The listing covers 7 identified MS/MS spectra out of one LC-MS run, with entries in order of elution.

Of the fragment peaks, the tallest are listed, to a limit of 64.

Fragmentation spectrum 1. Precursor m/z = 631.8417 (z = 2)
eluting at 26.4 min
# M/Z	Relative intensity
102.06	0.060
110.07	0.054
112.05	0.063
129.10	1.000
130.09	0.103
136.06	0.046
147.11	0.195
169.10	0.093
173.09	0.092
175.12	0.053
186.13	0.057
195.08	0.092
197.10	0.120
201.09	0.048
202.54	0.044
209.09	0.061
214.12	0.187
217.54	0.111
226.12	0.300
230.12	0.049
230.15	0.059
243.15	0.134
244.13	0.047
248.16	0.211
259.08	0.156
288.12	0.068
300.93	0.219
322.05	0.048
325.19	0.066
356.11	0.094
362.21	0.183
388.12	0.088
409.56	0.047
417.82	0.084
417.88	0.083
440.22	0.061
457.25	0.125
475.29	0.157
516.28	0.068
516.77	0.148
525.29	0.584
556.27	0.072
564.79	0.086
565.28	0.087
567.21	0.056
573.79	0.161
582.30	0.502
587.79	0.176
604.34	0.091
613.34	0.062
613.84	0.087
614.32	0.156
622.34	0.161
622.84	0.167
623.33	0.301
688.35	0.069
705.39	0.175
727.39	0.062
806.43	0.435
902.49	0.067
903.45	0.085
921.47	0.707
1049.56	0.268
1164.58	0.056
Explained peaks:
102.06: E immonium
129.10: y1-H2O
130.09: y1-NH3
147.11: y1
186.13: a2
197.10: b2-NH3
214.12: b2
230.15: y2-H2O
243.15: NK internal
244.13: KD internal
248.16: y2
325.19: b3-NH3
362.21: y3
440.22: b4-NH3
457.25: b4
475.29: y4
516.28: y9-H2O^2
516.77: y9-NH3^2
525.29: y9^2
573.79: y10-NH3^2
582.30: y10^2
604.34: y5
622.84: precursor-H2O^2
623.33: precursor-NH3^2
705.39: y6
806.43: y7
903.45: y8-H2O
921.47: y8
1049.56: y9
Assignment: VNKDTTELNTK
Est. probability: 0.99
Also possible: none found

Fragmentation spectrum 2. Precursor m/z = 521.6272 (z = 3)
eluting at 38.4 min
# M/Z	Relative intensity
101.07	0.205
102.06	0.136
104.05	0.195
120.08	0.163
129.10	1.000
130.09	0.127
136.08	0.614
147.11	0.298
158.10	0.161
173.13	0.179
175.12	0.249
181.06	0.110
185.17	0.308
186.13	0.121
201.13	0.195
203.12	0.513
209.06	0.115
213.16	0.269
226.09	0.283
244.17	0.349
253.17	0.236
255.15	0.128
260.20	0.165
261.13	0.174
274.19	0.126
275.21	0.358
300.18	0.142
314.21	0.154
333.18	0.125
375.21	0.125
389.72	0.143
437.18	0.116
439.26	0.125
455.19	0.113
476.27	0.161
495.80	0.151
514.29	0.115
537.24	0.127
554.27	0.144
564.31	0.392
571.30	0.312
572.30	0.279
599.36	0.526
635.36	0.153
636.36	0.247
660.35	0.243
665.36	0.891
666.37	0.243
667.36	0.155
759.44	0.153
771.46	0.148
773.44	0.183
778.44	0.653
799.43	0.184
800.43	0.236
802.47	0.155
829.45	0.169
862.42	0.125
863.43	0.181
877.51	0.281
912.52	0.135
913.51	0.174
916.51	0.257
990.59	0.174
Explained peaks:
101.07: Q immonium
102.06: a1
129.10: y1-H2O
130.09: y1-NH3
147.11: y1
226.09: b2-H2O
275.21: y2
314.21: TVL internal
333.18: y6^2
389.72: y7^2
439.26: y8^2
455.19: b4-H2O
495.80: y9^2
554.27: b5-H2O
564.31: y5
665.36: y6
778.44: y7
877.51: y8
990.59: y9
Assignment: ENQTVLVITSSDKK selected as M+1
Est. probability: 0.99
Also possible: none found

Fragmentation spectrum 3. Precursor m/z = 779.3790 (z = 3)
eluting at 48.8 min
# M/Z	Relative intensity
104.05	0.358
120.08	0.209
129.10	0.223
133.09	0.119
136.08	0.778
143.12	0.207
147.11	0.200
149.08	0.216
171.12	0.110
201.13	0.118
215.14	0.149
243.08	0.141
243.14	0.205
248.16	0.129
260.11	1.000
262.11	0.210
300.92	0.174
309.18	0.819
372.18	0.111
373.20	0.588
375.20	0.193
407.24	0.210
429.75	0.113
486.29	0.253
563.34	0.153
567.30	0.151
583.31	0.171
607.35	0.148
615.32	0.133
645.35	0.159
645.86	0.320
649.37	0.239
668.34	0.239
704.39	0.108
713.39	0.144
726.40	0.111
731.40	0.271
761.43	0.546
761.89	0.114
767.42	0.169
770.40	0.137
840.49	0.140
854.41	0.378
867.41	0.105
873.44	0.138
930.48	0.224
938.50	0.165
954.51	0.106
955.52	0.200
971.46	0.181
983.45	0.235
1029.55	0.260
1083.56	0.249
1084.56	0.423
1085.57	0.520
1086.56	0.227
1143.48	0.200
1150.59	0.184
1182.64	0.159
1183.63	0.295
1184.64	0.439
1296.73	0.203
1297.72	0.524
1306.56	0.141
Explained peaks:
120.08: F immonium
136.08: Y immonium
567.30: y4
668.34: y5
767.42: b7
854.41: y7
930.48: b8
983.45: y8
1029.55: b9
1143.48: y9
1306.56: y10
Assignment: KALSGFYYVYC(cam)EGETYQTR selected as M+1
Est. probability: 0.90
Also possible: none found

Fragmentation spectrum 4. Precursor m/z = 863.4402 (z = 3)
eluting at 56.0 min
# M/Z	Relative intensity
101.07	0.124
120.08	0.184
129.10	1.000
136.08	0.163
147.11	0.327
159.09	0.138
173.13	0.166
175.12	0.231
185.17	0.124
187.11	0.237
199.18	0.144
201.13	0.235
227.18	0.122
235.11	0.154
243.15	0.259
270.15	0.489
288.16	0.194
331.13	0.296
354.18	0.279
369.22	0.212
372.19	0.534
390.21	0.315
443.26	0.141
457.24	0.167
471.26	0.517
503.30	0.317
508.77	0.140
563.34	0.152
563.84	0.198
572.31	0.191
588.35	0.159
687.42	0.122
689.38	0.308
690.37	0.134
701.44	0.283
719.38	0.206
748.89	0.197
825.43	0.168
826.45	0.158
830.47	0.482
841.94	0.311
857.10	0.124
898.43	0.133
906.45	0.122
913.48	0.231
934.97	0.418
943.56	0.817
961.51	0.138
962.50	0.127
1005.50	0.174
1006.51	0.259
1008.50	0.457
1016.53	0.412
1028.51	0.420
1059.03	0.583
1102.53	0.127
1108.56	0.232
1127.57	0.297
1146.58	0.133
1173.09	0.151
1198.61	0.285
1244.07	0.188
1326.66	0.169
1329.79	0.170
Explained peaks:
101.07: Q immonium
120.08: F immonium
159.09: W immonium
173.13: VT-CO internal
175.12: y1
201.13: VT internal
243.15: b3
354.18: b4-H2O
372.19: b4
390.21: y3
457.24: y7^2
471.26: b5
503.30: y4
572.31: b6
689.38: y5
719.38: b7
748.89: y13^2
826.45: y6
841.94: y14^2
857.10: precursor-H2O^3
906.45: y15^2
913.48: y7
934.97: y16^2
1008.50: y17^2
1028.51: y8
1059.03: y18^2
1108.56: y19^2
1127.57: y9
1173.09: y20^2
1198.61: y10
1326.66: y11
Assignment: GGKEVTFGEWGLQAVDSHWITNR selected as M+1
Est. probability: 0.99
Also possible: none found

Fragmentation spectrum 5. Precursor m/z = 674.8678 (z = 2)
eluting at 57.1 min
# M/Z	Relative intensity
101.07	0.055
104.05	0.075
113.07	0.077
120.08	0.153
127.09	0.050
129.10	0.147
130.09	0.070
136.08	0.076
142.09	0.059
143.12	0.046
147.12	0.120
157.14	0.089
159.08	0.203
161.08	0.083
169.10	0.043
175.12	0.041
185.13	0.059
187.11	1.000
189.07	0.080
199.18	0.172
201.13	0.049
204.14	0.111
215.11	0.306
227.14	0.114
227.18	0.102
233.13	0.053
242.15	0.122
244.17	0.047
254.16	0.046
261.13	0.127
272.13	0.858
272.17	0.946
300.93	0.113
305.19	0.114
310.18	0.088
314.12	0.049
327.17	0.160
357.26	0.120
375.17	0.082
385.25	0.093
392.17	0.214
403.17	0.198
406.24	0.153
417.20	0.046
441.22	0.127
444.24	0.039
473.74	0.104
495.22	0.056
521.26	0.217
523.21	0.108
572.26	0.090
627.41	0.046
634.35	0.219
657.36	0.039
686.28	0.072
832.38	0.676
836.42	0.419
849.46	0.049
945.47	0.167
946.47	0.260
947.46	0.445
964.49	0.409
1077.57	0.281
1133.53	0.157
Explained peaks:
101.07: Q immonium
129.10: y1-H2O
130.09: y1-NH3
147.12: y1
159.08: b2
187.11: y2-NH3
199.18: LI-CO internal
204.14: y2
227.18: LI internal
242.15: IQ internal
244.17: a3
254.16: b3-H2O
272.17: b3
305.19: y3
357.26: a4
385.25: b4
406.24: y4
473.74: y8-H2O^2
521.26: y5
634.35: y6
836.42: y7
946.47: y8-H2O
947.46: y8-NH3
964.49: y8
1077.57: y9
Assignment: TGLIQW(ox)LDTTGK
Est. probability: 0.90
Also possible: none found

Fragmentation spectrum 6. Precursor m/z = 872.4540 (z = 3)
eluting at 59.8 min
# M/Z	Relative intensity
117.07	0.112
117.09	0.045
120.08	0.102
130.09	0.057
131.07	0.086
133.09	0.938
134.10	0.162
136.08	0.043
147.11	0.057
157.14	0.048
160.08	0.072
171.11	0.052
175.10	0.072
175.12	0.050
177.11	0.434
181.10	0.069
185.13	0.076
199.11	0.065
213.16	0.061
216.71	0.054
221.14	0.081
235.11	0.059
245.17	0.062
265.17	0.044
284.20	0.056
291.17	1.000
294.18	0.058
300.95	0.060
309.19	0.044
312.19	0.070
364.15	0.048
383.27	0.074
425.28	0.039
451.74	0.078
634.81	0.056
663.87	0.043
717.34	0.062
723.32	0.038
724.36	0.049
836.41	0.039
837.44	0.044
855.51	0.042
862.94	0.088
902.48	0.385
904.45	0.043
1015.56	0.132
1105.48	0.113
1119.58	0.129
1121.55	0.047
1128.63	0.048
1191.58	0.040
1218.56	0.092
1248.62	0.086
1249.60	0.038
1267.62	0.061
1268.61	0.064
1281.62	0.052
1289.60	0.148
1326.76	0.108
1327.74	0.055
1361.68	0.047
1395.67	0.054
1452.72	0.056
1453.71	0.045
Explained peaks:
130.09: y1-NH3
136.08: Y immonium
147.11: y1
294.18: PTI-H2O internal
312.19: PTI internal
425.28: PTIL internal
451.74: y8^2
663.87: y12^2
717.34: b6
902.48: y8
1015.56: y9
1105.48: b10
1128.63: y10
1218.56: b11
1289.60: b12
1326.76: y12
Assignment: ATMHYLSEN(deam)GIAPTILPGDMELLK
Est. probability: 0.85
Also possible: none found

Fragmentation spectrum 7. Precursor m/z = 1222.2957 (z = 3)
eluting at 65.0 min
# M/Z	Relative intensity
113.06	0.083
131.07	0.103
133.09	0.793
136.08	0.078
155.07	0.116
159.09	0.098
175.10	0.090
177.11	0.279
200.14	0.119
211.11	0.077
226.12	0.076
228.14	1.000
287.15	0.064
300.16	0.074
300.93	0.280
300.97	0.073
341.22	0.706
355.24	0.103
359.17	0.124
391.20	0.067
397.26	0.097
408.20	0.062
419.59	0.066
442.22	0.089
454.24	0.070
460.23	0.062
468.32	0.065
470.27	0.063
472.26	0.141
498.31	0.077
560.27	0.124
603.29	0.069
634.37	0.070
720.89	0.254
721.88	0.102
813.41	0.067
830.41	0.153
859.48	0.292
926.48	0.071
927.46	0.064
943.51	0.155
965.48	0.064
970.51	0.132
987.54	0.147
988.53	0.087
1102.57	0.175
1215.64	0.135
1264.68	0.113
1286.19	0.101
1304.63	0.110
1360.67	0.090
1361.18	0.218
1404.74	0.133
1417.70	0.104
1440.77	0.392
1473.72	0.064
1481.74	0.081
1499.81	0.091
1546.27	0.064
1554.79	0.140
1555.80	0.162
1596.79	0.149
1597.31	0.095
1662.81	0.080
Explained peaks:
136.08: Y immonium
159.09: W immonium
200.14: a2
211.11: b2-NH3
226.12: PQ internal
228.14: b2
300.16: AEV internal
341.22: b3
355.24: QII internal
397.26: y3
454.24: N(deam)PQL internal
460.23: NLMT internal
470.27: QIID internal
472.26: b4
498.31: y4
720.89: y12^2
813.41: b7-NH3
830.41: b7
859.48: y7
926.48: b8-NH3
943.51: b8
965.48: y16^2
970.51: y8-NH3
987.54: y8
1102.57: y9
1215.64: y10
1304.63: y22^2
1361.18: y23^2
1417.70: y24^2
1440.77: y12
1481.74: y25^2
1546.27: y26^2
1555.80: y13
1596.79: y27^2
Assignment: INLMTEQIIDYTAEVTSWN(deam)PQLDQPTYTHLK selected as M+1
Est. probability: 0.90
Also possible: none found

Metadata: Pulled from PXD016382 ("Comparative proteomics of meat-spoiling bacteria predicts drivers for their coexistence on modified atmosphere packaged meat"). Experimental condition: material: bacterial cells; medium: meat simulation medium; time: exponential growth phase. The enzyme used for digestion was trypsin. The instrument was Q Exactive HF-X, and the fragmentation method was HCD.